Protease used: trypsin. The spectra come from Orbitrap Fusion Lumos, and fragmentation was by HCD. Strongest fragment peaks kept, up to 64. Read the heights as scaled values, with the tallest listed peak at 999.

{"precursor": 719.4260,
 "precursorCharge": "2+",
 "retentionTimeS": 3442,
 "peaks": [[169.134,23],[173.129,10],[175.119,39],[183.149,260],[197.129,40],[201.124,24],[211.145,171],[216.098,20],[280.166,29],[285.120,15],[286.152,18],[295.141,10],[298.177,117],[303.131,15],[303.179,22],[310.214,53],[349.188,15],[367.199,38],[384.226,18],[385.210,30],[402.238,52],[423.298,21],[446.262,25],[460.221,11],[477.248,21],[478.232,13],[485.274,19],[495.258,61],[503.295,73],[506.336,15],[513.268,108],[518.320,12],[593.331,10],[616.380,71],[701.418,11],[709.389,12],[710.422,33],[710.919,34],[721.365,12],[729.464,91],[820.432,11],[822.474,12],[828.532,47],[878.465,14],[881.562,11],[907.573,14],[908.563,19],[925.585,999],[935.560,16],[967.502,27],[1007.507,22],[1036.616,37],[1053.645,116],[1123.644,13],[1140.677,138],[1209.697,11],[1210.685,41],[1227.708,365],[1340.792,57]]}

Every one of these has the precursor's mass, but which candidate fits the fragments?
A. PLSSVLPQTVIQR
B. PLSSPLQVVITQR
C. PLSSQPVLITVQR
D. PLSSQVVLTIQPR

The peptide is PLSSQPVLITVQR (C). The b and y ion matches total 11 for A, 11 for B, 18 for C and 10 for D.

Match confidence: very strong
Matched peaks: {"925.585": "y8", "1227.708": "y11", "183.149": "a2", "211.145": "b2", "1140.677": "y10", "298.177": "b3", "1053.645": "y9", "513.268": "b5", "729.464": "y6", "503.295": "y4", "616.380": "y5", "495.258": "b5-H2O", "1340.792": "y12", "310.214": "internal PVL", "828.532": "y7", "1210.685": "y11-NH3", "197.129": "internal PV", "175.119": "y1", "367.199": "b4-H2O", "710.919": "prec-NH3^2+", "710.422": "prec-H2O^2+", "385.210": "b4", "280.166": "b3-H2O", "201.124": "internal LS", "169.134": "internal PV-CO", "303.179": "y2", "423.298": "internal PVLI", "216.098": "internal SQ", "485.274": "a5", "908.563": "y8-NH3", "286.152": "y2-NH3", "935.560": "b9", "285.120": "internal SSQ-H2O", "303.131": "internal SSQ", "907.573": "y8-H2O", "1123.644": "y10-NH3", "822.474": "b8", "709.389": "b7", "518.320": "y9-H2O^2+", "1209.697": "y11-H2O", "173.129": "internal LS-CO"}